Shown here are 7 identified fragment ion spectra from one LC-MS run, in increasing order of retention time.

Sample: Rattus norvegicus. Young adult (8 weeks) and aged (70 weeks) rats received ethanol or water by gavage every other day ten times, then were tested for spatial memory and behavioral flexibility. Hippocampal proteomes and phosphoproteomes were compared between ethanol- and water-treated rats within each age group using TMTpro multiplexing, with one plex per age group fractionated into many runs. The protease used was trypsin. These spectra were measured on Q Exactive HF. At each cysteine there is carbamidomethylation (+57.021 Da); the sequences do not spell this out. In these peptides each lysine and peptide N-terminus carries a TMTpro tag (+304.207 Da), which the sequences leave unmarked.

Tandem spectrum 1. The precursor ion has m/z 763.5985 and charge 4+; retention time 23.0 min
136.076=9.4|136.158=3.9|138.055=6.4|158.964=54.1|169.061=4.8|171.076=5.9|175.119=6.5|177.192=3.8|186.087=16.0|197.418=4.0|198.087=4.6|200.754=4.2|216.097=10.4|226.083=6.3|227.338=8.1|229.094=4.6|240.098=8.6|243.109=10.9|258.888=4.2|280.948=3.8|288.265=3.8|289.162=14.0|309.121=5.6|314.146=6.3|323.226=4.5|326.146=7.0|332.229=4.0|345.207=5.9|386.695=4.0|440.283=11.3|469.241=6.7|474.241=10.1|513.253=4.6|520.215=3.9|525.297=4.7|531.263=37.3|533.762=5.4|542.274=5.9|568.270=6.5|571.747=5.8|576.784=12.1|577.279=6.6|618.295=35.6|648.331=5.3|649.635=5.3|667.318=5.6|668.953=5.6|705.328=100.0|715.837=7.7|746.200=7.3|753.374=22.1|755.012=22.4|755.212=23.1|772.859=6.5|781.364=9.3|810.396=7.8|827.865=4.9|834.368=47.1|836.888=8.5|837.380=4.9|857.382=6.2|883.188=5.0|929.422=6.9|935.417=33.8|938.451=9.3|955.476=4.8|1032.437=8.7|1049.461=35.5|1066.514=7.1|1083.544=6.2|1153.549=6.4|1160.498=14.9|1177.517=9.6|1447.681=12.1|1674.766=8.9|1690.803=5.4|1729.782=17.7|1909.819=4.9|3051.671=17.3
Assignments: 136.076 (imm(Y)), 175.119 (y1), 186.087 (internal GQ), 198.087 (internal QS-H2O), 216.097 (internal QS), 229.094 (internal NN), 243.109 (internal NQ), 289.162 (y3), 314.146 (internal GQQ), 474.241 (y5), 520.215 (internal YNNQ), 531.263 (y6), 618.295 (y7), 705.328 (y8), 753.374 (b4-NH3), 810.396 (b5-NH3), 834.368 (y9), 935.417 (y10), 938.451 (b6-NH3), 955.476 (b6), 1032.437 (y11-NH3), 1049.461 (y11), 1066.514 (b7-NH3), 1083.544 (b7), 1153.549 (b8-NH3), 1160.498 (y12-NH3), 1177.517 (y12), 1447.681 (b10), 1729.782 (b13-NH3)
Candidate: QSSYGQQSYNNQGQQNTESSGGQGGR (0.99)
PTMs: only the fixed ones
Formula: C115[13C]7H188N40[15N]2O50
Protein match: TATA-box binding protein associated factor 15 (Taf15, B2RYG5)
Position in protein: 75-100
Residues whose order the peaks leave open: Q1-Q6, S8-N10, N11-Q14, G22-Q23

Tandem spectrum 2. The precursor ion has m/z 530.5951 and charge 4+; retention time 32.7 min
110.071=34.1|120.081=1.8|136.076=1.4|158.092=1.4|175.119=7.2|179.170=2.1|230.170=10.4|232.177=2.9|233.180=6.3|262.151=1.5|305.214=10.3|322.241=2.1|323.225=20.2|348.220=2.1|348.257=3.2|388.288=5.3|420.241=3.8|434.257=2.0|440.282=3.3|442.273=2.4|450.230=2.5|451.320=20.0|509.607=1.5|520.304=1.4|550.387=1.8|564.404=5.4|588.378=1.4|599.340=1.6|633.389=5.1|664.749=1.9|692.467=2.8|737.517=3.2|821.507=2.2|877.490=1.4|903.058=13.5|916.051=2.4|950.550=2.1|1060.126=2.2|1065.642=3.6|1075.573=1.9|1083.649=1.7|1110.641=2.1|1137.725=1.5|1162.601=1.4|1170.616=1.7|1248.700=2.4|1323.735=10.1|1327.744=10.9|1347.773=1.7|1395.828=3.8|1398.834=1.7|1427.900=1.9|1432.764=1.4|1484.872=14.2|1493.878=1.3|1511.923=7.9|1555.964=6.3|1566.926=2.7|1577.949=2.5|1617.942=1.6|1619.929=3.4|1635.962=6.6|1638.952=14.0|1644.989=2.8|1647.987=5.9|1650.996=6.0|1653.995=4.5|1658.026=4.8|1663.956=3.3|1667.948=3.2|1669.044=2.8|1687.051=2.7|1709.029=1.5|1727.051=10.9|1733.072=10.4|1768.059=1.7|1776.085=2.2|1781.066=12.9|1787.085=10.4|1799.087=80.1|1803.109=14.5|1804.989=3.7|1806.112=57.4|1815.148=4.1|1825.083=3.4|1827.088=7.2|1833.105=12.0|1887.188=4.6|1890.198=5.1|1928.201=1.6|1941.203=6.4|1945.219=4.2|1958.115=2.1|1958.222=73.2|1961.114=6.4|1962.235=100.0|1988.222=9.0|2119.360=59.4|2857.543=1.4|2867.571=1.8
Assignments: 305.214 (cleaved tag), 451.320 (y1), 564.404 (y2), 692.467 (y3), 737.517 (b1), 821.507 (y4), 950.550 (y5), 1427.900 (b4), 1555.964 (b5), 1669.044 (b6), 2119.360 (p)
Candidate: KKEEQLK (0.90)
PTMs: only the fixed ones
Formula: C71[13C]28H171N15[15N]8O25
Protein match: Splicing factor 3B, subunit 6 (Sf3b6, M0R835)
Position in protein: 106-112
Residues whose order the peaks leave open: none

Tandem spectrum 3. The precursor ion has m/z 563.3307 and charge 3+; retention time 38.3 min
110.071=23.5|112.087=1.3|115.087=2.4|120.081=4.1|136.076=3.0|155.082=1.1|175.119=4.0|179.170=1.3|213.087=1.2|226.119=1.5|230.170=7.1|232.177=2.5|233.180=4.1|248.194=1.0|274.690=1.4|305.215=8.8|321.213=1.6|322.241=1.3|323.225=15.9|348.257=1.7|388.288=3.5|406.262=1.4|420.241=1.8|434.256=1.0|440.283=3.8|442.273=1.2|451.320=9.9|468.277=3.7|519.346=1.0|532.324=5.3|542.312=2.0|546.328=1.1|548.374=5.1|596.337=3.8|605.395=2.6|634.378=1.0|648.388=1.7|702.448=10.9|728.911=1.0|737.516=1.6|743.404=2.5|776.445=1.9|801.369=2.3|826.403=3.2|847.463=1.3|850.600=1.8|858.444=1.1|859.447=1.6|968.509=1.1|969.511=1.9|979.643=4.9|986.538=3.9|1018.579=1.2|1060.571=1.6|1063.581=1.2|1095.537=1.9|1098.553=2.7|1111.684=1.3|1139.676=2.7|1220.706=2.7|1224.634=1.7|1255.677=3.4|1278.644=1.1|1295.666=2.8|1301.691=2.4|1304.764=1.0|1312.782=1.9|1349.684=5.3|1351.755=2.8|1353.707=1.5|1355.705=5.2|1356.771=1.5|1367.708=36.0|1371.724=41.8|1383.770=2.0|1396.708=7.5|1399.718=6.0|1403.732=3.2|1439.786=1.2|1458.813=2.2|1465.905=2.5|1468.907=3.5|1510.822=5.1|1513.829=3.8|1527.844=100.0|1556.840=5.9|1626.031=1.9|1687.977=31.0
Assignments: 112.087 (imm(R-NH3)), 120.081 (imm(F)), 136.076 (imm(Y)), 274.690 (y2^2), 305.215 (cleaved tag), 440.283 (a1), 451.320 (y1), 468.277 (b1), 548.374 (y2), 596.337 (b2), 605.395 (y3), 702.448 (y4), 743.404 (b3), 969.511 (b5-NH3), 986.538 (b5), 1220.706 (y8), 1687.977 (p)
Candidate: YQFSRPGPK (0.90)
PTMs: only the fixed ones
Formula: C66[13C]14H124N16[15N]4O19
Protein match: FCH and mu domain containing endocytic adaptor 1 (Fcho1, D3ZIM5)
Position in protein: 734-742
Residues whose order the peaks leave open: S4-R5

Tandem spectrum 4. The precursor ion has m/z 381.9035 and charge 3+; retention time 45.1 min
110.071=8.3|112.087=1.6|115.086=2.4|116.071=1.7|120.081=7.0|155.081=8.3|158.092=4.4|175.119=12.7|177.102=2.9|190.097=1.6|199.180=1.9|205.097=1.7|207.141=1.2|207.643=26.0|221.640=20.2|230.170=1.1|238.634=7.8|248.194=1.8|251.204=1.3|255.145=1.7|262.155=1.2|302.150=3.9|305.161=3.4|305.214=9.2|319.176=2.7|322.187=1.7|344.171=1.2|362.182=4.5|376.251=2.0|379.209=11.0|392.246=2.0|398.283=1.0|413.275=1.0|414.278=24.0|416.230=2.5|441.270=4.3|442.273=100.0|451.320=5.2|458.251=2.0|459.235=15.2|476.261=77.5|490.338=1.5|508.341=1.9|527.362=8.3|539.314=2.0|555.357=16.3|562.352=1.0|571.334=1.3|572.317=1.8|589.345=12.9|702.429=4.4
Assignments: 110.071 (imm(H)), 112.087 (imm(R-NH3)), 120.081 (imm(F)), 155.081 (internal PG), 158.092 (y1-NH3), 175.119 (y1), 177.102 (internal GF-CO), 205.097 (internal GF), 221.640 (b1^2), 238.634 (y4^2), 302.150 (internal PGF), 305.161 (y2-NH3), 305.214 (cleaved tag), 322.187 (y2), 362.182 (y3-NH3), 379.209 (y3), 414.278 (a1), 442.273 (b1), 458.251 (y4-H2O), 459.235 (y4-NH3), 476.261 (y4), 527.362 (a2), 555.357 (b2), 572.317 (y5-NH3), 589.345 (y5), 702.429 (y6)
Candidate: HILPGFR (0.99)
PTMs: only the fixed ones
Formula: C48[13C]7H87N13[15N]2O11
Protein match: DAB2 interacting protein (Dab2ip, A0A8I6A0J3)
Position in protein: 104-110
Residues whose order the peaks leave open: none

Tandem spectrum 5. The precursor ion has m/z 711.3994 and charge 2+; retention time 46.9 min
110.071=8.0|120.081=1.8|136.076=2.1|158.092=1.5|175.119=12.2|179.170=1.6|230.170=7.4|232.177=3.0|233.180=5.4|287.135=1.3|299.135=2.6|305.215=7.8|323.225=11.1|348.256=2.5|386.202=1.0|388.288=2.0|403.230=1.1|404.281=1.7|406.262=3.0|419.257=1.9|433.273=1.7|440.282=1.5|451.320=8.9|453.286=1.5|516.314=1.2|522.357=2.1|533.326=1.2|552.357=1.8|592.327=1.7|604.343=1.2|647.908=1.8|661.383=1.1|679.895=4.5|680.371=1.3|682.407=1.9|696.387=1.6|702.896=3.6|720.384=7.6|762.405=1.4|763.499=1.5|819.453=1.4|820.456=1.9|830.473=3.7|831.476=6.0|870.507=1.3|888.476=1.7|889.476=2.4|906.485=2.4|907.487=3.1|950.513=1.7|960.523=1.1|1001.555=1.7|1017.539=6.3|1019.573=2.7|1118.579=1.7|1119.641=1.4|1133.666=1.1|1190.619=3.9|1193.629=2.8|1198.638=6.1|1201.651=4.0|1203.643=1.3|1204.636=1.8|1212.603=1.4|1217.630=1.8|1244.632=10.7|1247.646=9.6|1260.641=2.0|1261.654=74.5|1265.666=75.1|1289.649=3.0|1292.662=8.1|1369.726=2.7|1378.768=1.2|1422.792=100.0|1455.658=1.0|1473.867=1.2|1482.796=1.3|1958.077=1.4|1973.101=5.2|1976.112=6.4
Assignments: 158.092 (y1-NH3), 175.119 (y1), 287.135 (y2-NH3), 305.215 (cleaved tag), 386.202 (y3-NH3), 403.230 (y3), 406.262 (b1), 516.314 (y4), 592.327 (b3), 720.384 (b5), 819.453 (b6), 830.473 (y8), 888.476 (b7-H2O), 906.485 (b7), 1001.555 (b8-H2O), 1019.573 (b8)
Candidate: TGEGAVSLVER (0.90)
PTMs: only the fixed ones
Formula: C54[13C]7H105N15[15N]2O21
Protein match: Anaphase-promoting complex subunit 5 (Anapc5, A1L1K3)
Position in protein: 35-45
Residues whose order the peaks leave open: G2-E3, G4-A5, V9-E10

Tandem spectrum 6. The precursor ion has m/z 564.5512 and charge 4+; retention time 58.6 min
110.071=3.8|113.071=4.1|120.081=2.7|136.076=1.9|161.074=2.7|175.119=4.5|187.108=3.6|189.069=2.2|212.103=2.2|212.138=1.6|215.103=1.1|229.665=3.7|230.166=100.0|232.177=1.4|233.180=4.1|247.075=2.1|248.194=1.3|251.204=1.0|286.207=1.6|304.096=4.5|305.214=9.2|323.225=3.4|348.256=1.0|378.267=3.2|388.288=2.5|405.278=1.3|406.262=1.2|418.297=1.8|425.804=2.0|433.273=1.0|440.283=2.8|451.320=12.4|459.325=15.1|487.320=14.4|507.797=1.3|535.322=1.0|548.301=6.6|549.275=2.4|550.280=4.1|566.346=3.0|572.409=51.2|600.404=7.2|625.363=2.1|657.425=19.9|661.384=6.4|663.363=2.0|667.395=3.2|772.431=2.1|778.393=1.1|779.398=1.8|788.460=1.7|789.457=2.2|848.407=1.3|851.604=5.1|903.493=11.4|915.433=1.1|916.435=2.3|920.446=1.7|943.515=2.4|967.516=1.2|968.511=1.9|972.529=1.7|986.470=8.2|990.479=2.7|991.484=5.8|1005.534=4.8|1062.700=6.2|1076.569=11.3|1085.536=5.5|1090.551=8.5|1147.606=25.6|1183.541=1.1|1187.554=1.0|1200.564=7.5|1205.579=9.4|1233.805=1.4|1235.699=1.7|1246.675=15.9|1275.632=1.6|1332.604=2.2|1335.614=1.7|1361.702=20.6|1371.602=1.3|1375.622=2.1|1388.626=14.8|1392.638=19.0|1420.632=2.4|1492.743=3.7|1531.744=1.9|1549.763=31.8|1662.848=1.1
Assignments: 305.214 (cleaved tag), 405.278 (a1), 433.273 (b1), 451.320 (y1), 548.301 (b2), 566.346 (y2), 661.384 (b3), 667.395 (y3), 943.515 (b6), 1090.551 (b7), 1275.632 (b9)
Candidate: QDLPNAM(+15.99)NAAEITDK (0.90)
PTMs: oxidation on M7
Formula: C83[13C]14H161N21[15N]4O33S
Residues whose order the peaks leave open: P4-A6, N8-A9, A10-I12

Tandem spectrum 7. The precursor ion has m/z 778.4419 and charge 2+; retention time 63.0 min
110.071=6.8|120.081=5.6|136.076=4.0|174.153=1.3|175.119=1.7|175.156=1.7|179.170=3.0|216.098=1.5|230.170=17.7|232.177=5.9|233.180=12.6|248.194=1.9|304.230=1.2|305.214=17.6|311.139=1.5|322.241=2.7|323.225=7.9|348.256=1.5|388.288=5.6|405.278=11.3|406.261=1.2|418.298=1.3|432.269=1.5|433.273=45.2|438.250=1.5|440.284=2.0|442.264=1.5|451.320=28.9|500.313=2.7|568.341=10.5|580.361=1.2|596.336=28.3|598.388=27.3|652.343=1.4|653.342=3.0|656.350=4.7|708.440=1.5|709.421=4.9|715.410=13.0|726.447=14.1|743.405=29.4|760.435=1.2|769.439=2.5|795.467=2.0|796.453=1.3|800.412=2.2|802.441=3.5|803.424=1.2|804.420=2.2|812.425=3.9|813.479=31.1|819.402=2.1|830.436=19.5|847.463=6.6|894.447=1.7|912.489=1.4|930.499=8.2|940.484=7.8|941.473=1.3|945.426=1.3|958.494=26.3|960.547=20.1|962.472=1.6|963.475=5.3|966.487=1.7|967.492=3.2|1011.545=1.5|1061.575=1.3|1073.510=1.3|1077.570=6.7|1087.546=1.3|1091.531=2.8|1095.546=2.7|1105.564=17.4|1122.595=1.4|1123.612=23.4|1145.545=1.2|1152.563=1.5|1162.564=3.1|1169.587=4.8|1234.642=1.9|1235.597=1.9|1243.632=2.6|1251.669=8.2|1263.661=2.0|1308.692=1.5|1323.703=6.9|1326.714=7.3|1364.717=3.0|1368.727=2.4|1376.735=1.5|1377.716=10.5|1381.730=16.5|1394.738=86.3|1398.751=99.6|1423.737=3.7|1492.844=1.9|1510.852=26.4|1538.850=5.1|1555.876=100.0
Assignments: 120.081 (imm(F)), 136.076 (imm(Y)), 305.214 (cleaved tag), 405.278 (a1), 433.273 (b1), 451.320 (y1), 568.341 (a2), 596.336 (b2), 598.388 (y2), 708.440 (y3-H2O), 709.421 (y3-NH3), 715.410 (a3), 726.447 (y3), 743.405 (b3), 769.439 (p-H2O^2), 795.467 (y4-H2O), 796.453 (y4-NH3), 802.441 (a4), 812.425 (b4-H2O), 813.479 (y4), 830.436 (b4), 930.499 (a5), 940.484 (b5-H2O), 941.473 (b5-NH3), 958.494 (b5), 960.547 (y5), 1077.570 (a6), 1087.546 (b6-H2O), 1105.564 (b6), 1123.612 (y6), 1555.876 (p)
Candidate: QYFSQFK (0.99)
PTMs: only the fixed ones
Formula: C62[13C]14H112N12[15N]4O18
Protein match: Cytoglobin (Cygb, Q921A4)
Position in protein: 58-64
Residues whose order the peaks leave open: none